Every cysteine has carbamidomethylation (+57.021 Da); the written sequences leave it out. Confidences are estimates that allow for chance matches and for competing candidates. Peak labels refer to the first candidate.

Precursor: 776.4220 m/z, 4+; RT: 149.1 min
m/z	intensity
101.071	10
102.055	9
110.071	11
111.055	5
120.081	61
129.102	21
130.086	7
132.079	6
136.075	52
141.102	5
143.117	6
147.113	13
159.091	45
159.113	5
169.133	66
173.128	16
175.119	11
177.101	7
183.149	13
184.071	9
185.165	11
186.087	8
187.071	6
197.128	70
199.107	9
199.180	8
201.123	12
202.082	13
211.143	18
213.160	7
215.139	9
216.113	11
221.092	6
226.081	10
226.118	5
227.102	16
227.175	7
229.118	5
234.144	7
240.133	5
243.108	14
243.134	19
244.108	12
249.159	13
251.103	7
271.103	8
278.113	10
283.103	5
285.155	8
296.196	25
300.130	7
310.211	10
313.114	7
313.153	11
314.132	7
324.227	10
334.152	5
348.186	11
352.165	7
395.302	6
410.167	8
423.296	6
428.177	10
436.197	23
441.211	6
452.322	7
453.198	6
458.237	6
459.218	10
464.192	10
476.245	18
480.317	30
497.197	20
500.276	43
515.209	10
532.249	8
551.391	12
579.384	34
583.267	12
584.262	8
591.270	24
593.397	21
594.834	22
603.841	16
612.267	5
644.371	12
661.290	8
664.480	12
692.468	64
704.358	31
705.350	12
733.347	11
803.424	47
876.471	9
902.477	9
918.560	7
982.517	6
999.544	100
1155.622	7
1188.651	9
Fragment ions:
147.11,y(1) +K
234.14,y(2) +S
348.19,y(3) +N
476.25,y(4) +Q
591.27,y(5) +D
704.36,y(6) +L
803.42,y(7) +V
999.54,y(9) +PV
500.28,y(9)^2
197.13,b(2) +VP
310.21,b(3) +L
423.30,b(4) +L
480.32,b(5) +G
579.38,b(6) +V
692.47,b(7) +I
918.56,b(9) +PE
129.10,y(1)-18
130.09,y(1)-17
458.24,y(4)-18
459.22,y(4)-17
982.52,y(9)-17
1188.65,b(12)-18
169.13,a(2)
395.30,a(4)
452.32,a(5)
551.39,a(6)
183.15,internal-PL-28
184.07,internal-SN-18
185.17,internal-VI-28
186.09,internal-QG
199.11,internal-PE-28
199.18,internal-LL-28
201.12,internal-LD-28
202.08,internal-SN
211.14,internal-PL
213.16,internal-VI
215.14,internal-LE-28
227.10,internal-PE
227.18,internal-LL
229.12,internal-LD
243.11,internal-NQ
243.13,internal-LE
285.16,internal-QGV
296.20,internal-VPV
300.13,internal-NQG
314.13,internal-PES
324.23,internal-PLL
428.18,internal-PESN
515.21,internal-PESNS
593.40,internal-PLLGVI
101.07,Q immonium
102.06,E immonium
Putative peptide: VPLLGVIPESNSVLEASNQGVPVVLDQNSK, 0.99
Chemical formula: C136H228N36O46; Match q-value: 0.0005; Order not shown by the fragments: V1-P2, P8-E9, S10-V21, P22-V23

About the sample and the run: The peptides result from digestion with trypsin. Note that the data were acquired on Q Exactive with HCD fragmentation.